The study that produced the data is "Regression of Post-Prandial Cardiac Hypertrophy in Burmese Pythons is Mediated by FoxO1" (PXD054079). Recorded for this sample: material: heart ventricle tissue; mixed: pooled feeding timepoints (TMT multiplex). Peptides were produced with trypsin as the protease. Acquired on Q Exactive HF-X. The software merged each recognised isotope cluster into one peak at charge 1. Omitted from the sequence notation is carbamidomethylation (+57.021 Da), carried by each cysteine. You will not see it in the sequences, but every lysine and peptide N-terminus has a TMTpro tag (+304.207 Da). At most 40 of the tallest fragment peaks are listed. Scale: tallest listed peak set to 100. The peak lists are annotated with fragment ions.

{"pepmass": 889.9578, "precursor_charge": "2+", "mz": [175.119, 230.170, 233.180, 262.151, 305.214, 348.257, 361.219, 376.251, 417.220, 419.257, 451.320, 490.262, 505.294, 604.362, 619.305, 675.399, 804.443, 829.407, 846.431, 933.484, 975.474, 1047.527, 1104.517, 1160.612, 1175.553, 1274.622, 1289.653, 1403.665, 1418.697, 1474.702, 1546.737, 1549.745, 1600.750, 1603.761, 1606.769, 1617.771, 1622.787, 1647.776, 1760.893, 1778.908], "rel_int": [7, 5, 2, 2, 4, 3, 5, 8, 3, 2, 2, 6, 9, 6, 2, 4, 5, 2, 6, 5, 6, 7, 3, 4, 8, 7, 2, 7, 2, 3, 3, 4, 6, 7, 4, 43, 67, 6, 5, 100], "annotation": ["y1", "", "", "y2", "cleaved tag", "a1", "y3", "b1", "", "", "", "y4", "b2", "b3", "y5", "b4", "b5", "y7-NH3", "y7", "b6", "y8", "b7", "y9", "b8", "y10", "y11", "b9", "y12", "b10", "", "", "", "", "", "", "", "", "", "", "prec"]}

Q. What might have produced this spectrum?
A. AEVAEENIEEVSR [99%]

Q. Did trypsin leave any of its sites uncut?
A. No, none.